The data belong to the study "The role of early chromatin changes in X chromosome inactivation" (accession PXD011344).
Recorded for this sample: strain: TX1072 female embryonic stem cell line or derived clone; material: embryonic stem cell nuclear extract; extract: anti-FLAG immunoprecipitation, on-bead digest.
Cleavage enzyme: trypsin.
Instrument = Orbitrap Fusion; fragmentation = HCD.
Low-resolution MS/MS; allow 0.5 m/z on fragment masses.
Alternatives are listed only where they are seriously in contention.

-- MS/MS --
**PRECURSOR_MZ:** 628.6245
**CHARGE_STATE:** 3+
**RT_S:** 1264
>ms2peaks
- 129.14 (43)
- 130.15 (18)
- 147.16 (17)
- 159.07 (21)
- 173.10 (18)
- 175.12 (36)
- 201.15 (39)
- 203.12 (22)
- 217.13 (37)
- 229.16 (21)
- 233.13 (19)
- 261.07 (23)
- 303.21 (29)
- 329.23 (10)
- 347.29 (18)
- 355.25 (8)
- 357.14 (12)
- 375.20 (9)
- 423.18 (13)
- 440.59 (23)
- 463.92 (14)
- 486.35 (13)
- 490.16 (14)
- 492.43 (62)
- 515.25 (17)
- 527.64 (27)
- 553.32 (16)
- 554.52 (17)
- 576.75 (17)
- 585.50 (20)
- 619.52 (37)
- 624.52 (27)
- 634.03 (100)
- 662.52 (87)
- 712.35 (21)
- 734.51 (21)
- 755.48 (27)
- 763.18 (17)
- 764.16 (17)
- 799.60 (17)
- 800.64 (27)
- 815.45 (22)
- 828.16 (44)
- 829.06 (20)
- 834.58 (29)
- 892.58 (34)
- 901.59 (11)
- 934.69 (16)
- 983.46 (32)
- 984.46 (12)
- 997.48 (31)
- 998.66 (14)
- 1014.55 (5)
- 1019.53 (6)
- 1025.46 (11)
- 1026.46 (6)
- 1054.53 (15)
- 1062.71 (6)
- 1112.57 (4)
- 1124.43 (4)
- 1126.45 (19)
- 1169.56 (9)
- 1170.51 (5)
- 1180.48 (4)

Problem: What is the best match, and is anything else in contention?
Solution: TDASWGPGSETNQHIGAR
Confidence: 99%

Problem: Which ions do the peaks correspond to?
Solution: y1 = 175.12 | y3 = 303.21 | y5 = 553.32 | y9 = 1025.46 | y10 = 1112.57 | y11 = 1169.56 | y11++ = 585.50 | y12++ = 634.03 | y12+++ = 423.18 | y13++ = 662.52 | y14++ = 755.48 | y16++ = 834.58 | b2 = 217.13 | b4 = 375.20 | y2-NH3 = 229.16 | b4-H2O = 357.14 | immonium W = 159.07 | y9 isotope = 1026.46 | y11 isotope = 1170.51

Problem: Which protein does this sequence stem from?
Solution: Ubiquitin carboxyl-terminal hydrolase 54 (Usp54, Q8BL06), residues 1442 to 1459.